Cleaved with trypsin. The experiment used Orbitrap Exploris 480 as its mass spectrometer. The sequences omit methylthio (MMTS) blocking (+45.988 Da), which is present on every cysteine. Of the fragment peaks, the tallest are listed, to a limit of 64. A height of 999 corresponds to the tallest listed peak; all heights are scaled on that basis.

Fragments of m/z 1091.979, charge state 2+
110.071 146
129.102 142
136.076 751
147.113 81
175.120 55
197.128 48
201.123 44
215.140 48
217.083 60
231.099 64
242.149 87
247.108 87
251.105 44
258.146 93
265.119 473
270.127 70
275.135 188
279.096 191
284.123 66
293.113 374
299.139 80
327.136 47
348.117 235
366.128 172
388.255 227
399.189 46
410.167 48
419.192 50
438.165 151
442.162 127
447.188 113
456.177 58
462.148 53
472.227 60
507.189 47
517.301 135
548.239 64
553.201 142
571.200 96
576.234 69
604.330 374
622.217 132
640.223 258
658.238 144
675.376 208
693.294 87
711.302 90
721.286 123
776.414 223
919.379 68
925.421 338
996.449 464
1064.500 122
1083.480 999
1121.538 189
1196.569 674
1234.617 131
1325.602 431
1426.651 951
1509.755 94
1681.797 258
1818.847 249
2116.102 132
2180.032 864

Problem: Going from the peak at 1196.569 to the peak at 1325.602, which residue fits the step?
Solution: Observed difference: 129.033. Matching residue: glutamate (E). Residue mass: 129.043.

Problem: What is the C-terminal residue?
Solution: K, that is, lysine.

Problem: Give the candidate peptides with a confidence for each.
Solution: EYYDSVTELSACTASELQK (0.99)

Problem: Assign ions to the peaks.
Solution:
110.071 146 unknown
129.102 142 y1-H2O
136.076 751 imm Y
147.113 81 y1
175.120 55 unknown
197.128 48 unknown
201.123 44 internal VT
215.140 48 unknown
217.083 60 internal SE
231.099 64 internal TE
242.149 87 internal LQ
247.108 87 unknown
251.105 44 internal YD-CO
258.146 93 y2-NH3
265.119 473 a2
270.127 70 unknown
275.135 188 unknown
279.096 191 internal YD
284.123 66 unknown
293.113 374 b2
299.139 80 internal YY-CO
327.136 47 internal YY
348.117 235 internal YDS-H2O
366.128 172 internal YDS
388.255 227 y3
399.189 46 unknown
410.167 48 unknown
419.192 50 unknown
438.165 151 b3-H2O
442.162 127 internal YYD
447.188 113 unknown
456.177 58 b3
462.148 53 unknown
472.227 60 unknown
507.189 47 unknown
517.301 135 y4
548.239 64 unknown
553.201 142 b4-H2O
571.200 96 b4
576.234 69 unknown
604.330 374 y5
622.217 132 unknown
640.223 258 b5-H2O
658.238 144 b5
675.376 208 y6
693.294 87 unknown
711.302 90 unknown
721.286 123 unknown
776.414 223 y7
919.379 68 unknown
925.421 338 y8
996.449 464 y9
1064.500 122 unknown
1083.480 999 y10
1121.538 189 unknown
1196.569 674 y11
1234.617 131 unknown
1325.602 431 y12
1426.651 951 y13
1509.755 94 unknown
1681.797 258 unknown
1818.847 249 unknown
2116.102 132 unknown
2180.032 864 unknown

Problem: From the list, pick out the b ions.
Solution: b2, b3, b4 and b5.

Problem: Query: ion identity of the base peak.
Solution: m/z 1083.480 is due to y10, that is, the last 10 residues (SACTASELQK), charge 1+.

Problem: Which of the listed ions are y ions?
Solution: y1, y3, y4, y5, y6, y7, y8, y9, y10, y11, y12 and y13.